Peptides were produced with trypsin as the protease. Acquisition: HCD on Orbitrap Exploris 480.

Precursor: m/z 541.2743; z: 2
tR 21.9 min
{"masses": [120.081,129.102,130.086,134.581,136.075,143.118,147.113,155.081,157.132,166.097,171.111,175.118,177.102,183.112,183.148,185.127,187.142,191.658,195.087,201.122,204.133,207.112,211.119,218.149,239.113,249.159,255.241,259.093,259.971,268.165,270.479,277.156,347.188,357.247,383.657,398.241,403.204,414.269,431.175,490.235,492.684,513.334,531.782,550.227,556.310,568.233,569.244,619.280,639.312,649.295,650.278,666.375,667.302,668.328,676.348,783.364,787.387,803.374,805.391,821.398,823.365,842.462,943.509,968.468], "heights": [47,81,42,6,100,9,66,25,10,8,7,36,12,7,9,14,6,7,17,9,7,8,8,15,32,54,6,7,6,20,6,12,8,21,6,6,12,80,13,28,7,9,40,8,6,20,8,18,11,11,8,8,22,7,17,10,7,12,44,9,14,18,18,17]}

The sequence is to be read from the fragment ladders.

The precursor at m/z 541.2743, charge 2+, has a neutral mass of 1080.534 Da.

Reading from the C-terminal end, the y series starts at water plus a proton (19.018):
y1 147.113: +128.095 = K
y2 218.149: +71.036 = A
y3 347.188: +129.039 = E
y? 676.348: +329.160 = an unresolved gap
y? 805.391: +129.043 = E
y? 968.468: +163.077 = Y
Step from the final y ion to the whole peptide (MH+): 113.07 = L/I

Reading, N- to C-terminus: LYE[gap 329.160]EAK (unresolved stretches are given as masses). I and L are not distinguished.

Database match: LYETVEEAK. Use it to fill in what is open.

329.160 Da is TVE, whose residues add up to 329.159.
Its calculated mass is 1080.534 Da, and the precursor gives 1080.534.

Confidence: 0.99
Interpreted peaks: 129.102 [y1-H2O]; 130.086 [y1-NH3]; 136.075 [imm. Y]; 147.113 [y1]; 201.122 [y2-NH3]; 218.149 [y2]; 249.159 [a2]; 277.156 [b2]; 347.188 [y3]; 403.204 [y7^2+]; 676.348 [y6]; 787.387 [y7-H2O]; 805.391 [y7]; 968.468 [y8]
Further peaks fit a co-eluting peptide: HTEAEVPGLK (2+), giving 239.113 [b2]; 414.269 [y4]; 568.233 [b5]; 667.302 [b6]; 842.462 [y8]; 943.509 [y9]